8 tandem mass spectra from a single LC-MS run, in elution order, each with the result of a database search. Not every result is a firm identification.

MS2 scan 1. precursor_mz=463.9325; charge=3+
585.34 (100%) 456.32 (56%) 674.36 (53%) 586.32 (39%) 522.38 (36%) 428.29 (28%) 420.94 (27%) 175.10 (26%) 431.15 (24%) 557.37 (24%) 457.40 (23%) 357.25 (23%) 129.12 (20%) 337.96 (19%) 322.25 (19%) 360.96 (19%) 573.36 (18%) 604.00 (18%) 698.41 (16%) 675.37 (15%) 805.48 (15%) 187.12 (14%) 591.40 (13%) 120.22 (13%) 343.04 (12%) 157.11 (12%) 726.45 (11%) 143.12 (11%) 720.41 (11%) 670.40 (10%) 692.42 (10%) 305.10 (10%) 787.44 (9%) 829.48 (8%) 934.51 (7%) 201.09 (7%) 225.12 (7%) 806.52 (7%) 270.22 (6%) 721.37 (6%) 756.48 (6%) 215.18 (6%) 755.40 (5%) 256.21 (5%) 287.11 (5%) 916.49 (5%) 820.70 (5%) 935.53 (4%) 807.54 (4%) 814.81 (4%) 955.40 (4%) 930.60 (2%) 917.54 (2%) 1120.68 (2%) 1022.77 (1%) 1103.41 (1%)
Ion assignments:
mz,ion
585.34,b5+
456.32,b4+
586.32,b5+ isotope
522.38,y4+
428.29,a4+
175.10,y1+
557.37,a5+
457.40,b4+ isotope
357.25,b3+
129.12,a1+
322.25,y2+
573.36,y5-H2O+
698.41,b6+
805.48,y7+
591.40,y5+
120.22,F immonium
157.11,y1-H2O+
692.42,y6+
305.10,y2-NH3+
787.44,y7-H2O+
934.51,y8+
806.52,y7+ isotope
270.22,b2+
916.49,y8-H2O+
935.53,y8+ isotope
955.40,b9+
917.54,y8-H2O+ isotope
1120.68,y10+
Putative peptide: RLSVELTS(-h2o)SLFR, probability 85%
Protein match: Catenin beta-1 (Ctnnb1, Q02248)
Stretches of unproven order: R1-L2

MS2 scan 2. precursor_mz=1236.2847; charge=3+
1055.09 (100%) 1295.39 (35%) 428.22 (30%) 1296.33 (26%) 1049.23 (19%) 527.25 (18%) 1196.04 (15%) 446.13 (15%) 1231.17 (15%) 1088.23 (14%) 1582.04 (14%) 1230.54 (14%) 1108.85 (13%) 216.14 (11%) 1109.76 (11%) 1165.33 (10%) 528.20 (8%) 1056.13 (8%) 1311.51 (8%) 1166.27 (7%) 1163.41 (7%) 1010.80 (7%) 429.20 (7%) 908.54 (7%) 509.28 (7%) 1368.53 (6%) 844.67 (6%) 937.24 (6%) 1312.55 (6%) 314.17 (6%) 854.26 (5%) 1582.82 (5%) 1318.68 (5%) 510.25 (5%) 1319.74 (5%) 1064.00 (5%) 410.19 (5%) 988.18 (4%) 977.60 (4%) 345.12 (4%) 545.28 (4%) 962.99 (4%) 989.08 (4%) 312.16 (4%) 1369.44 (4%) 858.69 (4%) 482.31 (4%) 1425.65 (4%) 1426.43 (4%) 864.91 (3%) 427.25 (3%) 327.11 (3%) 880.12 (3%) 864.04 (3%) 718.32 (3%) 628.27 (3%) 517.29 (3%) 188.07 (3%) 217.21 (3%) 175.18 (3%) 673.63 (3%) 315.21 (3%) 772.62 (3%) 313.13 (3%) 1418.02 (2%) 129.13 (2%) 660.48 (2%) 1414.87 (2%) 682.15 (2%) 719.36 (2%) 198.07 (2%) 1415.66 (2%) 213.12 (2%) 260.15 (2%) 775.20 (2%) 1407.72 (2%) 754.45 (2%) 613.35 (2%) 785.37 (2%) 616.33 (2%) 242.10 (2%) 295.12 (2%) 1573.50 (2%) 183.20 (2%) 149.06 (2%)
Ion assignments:
mz,ion
428.22,b4-H2O+
527.25,b5-H2O+
1196.04,y22++
446.13,b4+
1108.85,y20++ or y11+
216.14,b2+
528.20,b5-H2O+ isotope
1311.51,y25++
1010.80,y18++
908.54,y9+
1368.53,y26++
937.24,y17++
1318.68,y13+
1319.74,y13+ isotope
977.60,y10-H2O+
345.12,b3+
545.28,b5+
327.11,b3-H2O+
880.12,y16++
188.07,a2+
175.18,y1+
198.07,b2-H2O+
754.45,y7+
Putative peptide: NTETVPSQNNSGSSSPVFNFRHPLLSPGGPQSPLR at M+1, probability 30% / NTETVPSQNNSGSSSPVFN(deam)FRHPLLSPGGPQSPLR, probability 15% / NTETVPSQNN(deam)SGSSSPVFNFRHPLLSPGGPQSPLR, probability 10% / NTETVPSQN(deam)NSGSSSPVFNFRHPLLSPGGPQSPLR, probability 5%

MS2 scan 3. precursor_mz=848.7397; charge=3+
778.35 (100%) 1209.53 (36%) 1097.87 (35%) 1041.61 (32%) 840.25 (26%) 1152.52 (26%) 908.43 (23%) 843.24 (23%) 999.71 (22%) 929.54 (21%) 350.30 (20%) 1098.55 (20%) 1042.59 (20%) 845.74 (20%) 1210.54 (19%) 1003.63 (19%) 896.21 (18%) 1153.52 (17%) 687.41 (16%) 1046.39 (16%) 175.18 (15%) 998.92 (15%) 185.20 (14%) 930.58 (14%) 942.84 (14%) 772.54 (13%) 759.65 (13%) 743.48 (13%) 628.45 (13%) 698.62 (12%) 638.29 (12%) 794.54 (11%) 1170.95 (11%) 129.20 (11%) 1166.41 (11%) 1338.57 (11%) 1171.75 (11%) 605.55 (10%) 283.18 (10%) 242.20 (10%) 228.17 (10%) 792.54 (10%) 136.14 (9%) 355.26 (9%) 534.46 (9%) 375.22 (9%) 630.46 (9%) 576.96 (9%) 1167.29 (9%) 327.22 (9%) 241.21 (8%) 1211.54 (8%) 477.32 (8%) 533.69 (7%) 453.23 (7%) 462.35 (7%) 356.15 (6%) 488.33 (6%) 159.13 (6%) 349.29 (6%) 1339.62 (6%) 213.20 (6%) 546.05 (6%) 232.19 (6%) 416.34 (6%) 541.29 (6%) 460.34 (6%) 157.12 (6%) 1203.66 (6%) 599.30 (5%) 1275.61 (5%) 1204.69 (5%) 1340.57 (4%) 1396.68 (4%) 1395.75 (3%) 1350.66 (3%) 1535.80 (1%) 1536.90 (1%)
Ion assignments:
mz,ion
778.35,y19+++
1097.87,y18++
999.71,b17-H2O++
929.54,y7+
350.30,b3+
845.74,y13++
896.21,y14++
1046.39,y17++
175.18,y1+
185.20,a2+
930.58,y7+ isotope
743.48,y6+
1166.41,y19++
630.46,y5+
453.23,b4+
159.13,W immonium
213.20,b2+
416.34,y3+
541.29,b10++
157.12,y1-H2O+
1203.66,y9+
1204.69,y9+ isotope
Putative peptide: VLHCN(deam)ADTPEEMHHWITLLQR, probability 40%

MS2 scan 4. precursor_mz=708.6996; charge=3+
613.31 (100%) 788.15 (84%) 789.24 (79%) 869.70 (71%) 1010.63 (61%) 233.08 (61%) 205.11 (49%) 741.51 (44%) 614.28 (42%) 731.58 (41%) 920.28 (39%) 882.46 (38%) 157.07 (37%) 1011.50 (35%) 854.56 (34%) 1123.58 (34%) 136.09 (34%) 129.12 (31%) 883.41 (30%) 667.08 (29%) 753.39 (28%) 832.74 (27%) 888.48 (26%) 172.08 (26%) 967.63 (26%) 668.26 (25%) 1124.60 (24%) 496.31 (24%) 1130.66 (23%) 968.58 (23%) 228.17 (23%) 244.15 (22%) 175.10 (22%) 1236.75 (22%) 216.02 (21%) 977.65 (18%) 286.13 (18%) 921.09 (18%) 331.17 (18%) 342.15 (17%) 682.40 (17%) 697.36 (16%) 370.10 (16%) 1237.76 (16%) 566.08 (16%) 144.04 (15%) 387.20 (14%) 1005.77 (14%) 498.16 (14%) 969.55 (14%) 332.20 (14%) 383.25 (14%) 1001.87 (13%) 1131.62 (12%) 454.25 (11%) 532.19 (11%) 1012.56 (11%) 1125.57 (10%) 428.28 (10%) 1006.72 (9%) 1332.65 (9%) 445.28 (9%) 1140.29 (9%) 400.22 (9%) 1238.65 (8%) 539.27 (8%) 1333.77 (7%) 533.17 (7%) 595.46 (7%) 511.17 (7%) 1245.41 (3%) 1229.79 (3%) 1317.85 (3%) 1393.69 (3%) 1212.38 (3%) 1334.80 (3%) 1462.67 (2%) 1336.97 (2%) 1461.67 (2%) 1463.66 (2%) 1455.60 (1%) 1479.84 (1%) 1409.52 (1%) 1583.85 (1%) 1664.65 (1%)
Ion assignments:
mz,ion
1010.63,y9+
233.08,b2+
205.11,a2+
882.46,y8+
157.07,y1-H2O+
1123.58,y10+
753.39,y7+
832.74,y16++
1124.60,y10+ isotope
496.31,y4+
228.17,y2-H2O+
175.10,y1+
1236.75,y11+
682.40,y6+
697.36,y13++
1237.76,y11+ isotope
383.25,y3+
1317.85,y12-H2O+
1462.67,y14-NH3+
1463.66,y14-NH3+ isotope
1479.84,y14+
Putative peptide: TMVQSPSGVILQEAADIHAR at M+1, probability 40% / TMVQSPSGVILQ(deam)EAADIHAR, probability 35% / TMVQ(deam)SPSGVILQEAADIHAR, probability 5%
Protein match: Desmoplakin (Dsp, E9Q557)

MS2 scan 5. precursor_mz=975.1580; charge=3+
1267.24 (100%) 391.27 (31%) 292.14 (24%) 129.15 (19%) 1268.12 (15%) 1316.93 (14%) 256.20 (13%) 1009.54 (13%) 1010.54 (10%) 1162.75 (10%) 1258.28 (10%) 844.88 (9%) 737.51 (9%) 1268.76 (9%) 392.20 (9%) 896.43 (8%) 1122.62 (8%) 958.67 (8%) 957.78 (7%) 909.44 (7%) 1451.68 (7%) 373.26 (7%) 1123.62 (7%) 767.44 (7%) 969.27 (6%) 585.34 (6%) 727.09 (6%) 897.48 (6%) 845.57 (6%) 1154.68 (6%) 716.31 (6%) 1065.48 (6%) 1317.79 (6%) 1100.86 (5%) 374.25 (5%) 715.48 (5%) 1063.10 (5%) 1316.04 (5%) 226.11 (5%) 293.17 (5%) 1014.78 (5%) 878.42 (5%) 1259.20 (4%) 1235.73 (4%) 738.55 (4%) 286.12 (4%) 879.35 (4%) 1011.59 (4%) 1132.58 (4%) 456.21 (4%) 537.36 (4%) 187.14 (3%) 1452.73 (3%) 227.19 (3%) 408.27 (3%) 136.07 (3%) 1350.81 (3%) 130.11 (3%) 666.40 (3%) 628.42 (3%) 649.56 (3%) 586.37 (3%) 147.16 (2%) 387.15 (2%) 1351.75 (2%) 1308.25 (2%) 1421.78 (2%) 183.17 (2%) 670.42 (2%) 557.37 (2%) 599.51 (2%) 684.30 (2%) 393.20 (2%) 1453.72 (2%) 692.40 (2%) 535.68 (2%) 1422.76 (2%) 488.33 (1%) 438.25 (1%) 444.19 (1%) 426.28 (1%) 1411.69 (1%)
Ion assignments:
mz,ion
1267.24,y22++
391.27,b3+
292.14,b2+
129.15,y1-H2O+
1316.93,y23++
1009.54,y8+
1010.54,y8+ isotope
1258.28,y22-H2O++
844.88,b15++
392.20,b3+ isotope
896.43,y7+
1122.62,y9+
373.26,b3-H2O+
1123.62,y9+ isotope
767.44,y6+
1014.78,b18++
1235.73,y10+
537.36,y4+
408.27,y3+
1350.81,y11+
666.40,y5+
147.16,y1+
1351.75,y11+ isotope
1421.78,y12+
1422.76,y12+ isotope
488.33,b4+
Putative peptide: YKVPQ(deam)TEEPTAKEADLILETEENFK, probability 60% / YKVPQTEEPTAKEADLILETEENFK at M+1, probability 10%

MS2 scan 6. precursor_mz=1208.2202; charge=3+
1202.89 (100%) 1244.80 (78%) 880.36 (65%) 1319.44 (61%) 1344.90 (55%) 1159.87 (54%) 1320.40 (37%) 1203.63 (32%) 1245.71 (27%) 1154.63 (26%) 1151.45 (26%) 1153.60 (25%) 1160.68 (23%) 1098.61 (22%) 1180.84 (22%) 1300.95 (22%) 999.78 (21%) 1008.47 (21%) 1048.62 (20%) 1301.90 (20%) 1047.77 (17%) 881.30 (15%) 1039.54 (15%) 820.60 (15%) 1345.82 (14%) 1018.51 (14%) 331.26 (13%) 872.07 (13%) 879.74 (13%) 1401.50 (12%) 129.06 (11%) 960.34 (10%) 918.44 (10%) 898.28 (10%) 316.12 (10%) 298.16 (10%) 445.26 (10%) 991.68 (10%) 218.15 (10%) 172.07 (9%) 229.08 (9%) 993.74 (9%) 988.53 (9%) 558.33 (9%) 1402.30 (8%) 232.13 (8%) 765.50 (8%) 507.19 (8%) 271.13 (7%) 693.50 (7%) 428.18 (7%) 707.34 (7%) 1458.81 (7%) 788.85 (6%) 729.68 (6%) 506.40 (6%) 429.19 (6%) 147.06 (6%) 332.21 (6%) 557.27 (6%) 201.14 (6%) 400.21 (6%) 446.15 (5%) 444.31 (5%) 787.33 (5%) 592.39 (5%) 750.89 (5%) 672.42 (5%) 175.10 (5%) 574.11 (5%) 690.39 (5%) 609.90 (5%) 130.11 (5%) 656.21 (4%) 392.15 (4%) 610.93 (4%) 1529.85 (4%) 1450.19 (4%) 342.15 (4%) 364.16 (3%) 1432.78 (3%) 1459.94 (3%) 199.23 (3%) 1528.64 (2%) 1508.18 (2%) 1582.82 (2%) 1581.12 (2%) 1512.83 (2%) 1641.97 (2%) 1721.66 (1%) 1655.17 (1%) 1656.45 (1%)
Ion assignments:
mz,ion
1244.80,y23++
1344.90,y25++
1159.87,b33+++
1151.45,y32+++
1153.60,b22++
1180.84,y21++
1300.95,y24++
1047.77,b20++
1018.51,y9+
331.26,y3+
1401.50,y26++
129.06,y1-H2O+
918.44,b9-NH3+
898.28,y16++
316.12,b4+
298.16,b4-H2O+
445.26,b5-H2O+ or y8++
218.15,y2+
172.07,b2+
229.08,b3+
558.33,y5+
765.50,y14++
707.34,b7+
1458.81,y27++
147.06,y1+
444.31,y4+
592.39,b6+
672.42,y6+
1529.85,y14+
1432.78,y13+
Putative peptide: NGGSFEDDLSLGAEANHLHEPDAQ(deam)VENCNNILAK, probability 75%

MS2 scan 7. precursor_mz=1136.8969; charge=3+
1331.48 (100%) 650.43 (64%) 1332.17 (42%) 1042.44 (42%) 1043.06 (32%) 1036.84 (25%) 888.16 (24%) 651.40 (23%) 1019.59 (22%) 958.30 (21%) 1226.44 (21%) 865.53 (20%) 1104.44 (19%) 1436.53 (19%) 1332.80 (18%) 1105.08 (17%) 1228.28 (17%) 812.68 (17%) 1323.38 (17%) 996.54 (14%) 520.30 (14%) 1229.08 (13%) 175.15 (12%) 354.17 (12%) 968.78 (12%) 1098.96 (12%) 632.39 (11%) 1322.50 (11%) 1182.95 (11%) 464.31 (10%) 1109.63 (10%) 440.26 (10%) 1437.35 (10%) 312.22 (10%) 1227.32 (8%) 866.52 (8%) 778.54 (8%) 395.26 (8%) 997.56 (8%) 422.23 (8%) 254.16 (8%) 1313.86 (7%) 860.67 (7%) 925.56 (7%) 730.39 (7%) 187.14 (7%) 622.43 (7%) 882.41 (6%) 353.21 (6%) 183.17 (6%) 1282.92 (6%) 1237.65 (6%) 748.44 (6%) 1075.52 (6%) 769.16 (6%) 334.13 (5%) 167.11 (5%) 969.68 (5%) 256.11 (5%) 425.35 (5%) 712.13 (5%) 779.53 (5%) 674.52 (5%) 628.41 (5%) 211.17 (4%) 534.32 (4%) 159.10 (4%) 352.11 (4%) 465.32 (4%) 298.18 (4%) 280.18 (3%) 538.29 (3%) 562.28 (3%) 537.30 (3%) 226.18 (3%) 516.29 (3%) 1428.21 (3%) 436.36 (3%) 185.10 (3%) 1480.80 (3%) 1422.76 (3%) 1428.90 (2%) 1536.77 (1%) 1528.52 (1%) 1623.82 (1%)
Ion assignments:
mz,ion
1331.48,y24++ or b26-H3PO4++
650.43,y5+
1042.44,y29-H3PO4+++
888.16,b18-H3PO4++ or y24+++
651.40,y5+ isotope
1019.59,y28+++
1226.44,y22++
865.53,y7+
1104.44,prec-H3PO4+++
1436.53,y26++
812.68,y14++
996.54,y8+
520.30,b5-H2O+
175.15,y1+
354.17,b3+
968.78,y17++
632.39,y5-H2O+
1182.95,y21++
1109.63,y9+
440.26,b5-H3PO4+
312.22,y2+
866.52,y7+ isotope
778.54,y6+
997.56,y8+ isotope
730.39,b7-H2O+
187.14,b2+
353.21,b4-H3PO4+
1282.92,y23++
1237.65,y10+
748.44,b7+
769.16,y13++
256.11,b3-H3PO4+
425.35,y3+
712.13,y12++
779.53,y6+ isotope
159.10,a2+
538.29,b5+
537.30,b6-H3PO4+
1422.76,y12+
1428.90,b27++
1536.77,y13+
1623.82,y14+
Putative peptide: SVS(ph)PSPLPLSSNNIAQISNGQQLMSQPQLHR, probability 95%
Protein match: Kinesin-like protein KIF23 (Kif23, E9Q5G3)
Stretches of unproven order: S1-V2, P4-S5, P6-L7, S11-I14, A15-I17, G20-Q21

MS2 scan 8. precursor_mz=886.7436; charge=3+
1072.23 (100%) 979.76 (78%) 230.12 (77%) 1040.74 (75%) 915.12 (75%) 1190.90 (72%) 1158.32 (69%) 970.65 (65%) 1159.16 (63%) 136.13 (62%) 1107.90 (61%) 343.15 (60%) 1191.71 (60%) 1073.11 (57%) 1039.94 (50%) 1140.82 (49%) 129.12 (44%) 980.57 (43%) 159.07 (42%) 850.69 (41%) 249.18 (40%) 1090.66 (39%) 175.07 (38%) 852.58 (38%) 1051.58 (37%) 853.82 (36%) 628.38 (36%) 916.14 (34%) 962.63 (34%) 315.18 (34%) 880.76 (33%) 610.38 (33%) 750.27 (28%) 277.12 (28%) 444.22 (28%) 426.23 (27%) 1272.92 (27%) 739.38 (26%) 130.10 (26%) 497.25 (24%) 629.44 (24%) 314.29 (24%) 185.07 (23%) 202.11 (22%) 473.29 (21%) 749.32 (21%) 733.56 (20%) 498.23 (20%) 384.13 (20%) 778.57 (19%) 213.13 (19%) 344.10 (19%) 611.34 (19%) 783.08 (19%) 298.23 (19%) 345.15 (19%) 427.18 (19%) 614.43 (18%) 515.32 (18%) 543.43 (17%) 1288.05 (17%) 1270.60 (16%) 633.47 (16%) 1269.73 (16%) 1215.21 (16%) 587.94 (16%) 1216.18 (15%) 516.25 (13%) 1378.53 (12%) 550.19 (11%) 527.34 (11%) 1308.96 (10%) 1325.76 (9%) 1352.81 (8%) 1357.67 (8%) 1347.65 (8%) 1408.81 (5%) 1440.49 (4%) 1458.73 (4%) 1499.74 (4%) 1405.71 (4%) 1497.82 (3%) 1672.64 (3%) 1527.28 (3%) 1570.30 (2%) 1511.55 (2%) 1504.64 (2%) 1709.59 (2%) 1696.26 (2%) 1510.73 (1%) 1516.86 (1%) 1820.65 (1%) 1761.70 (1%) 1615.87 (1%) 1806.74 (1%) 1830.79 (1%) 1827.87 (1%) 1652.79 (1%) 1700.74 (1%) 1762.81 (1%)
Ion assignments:
mz,ion
1072.23,y18++
979.76,y17++
230.12,b2+
915.12,y16++
1107.90,y19++
343.15,b3+
980.57,y8+
159.07,W immonium
850.69,y15++
175.07,y1+
852.58,y7+
1051.58,y9+
315.18,a3+
880.76,prec-H2O+++
610.38,y5+
444.22,b4+
426.23,b4-H2O+
1272.92,y22++
739.38,y6+
497.25,b5-H2O+
202.11,a2+
473.29,y4+
749.32,y13++
213.13,b2-NH3+
515.32,b5+
1269.73,y11+
1215.21,y21++
1458.73,b13-H2O+
1497.82,y13+
1806.74,b16+
Putative peptide: NDITAWQ(deam)ECVNNSMAQLEHQAVR, probability 60% / NDITAWQECVNNSMAQLEHQAVR at M+1, probability 10% / NDITAWQECVNN(deam)SMAQLEHQAVR, probability 10% / NDITAWQECVN(deam)NSMAQLEHQAVR, probability 10%
Protein match: Pre-mRNA-splicing factor SPF27 (Bcas2, Q9D287)

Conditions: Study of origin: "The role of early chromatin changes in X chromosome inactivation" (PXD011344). The specimen is from Mus musculus. The enzyme used for digestion was trypsin. Fragmentation by HCD; spectra measured on Orbitrap Fusion. The fragment scans are low resolution (about ±0.5 m/z).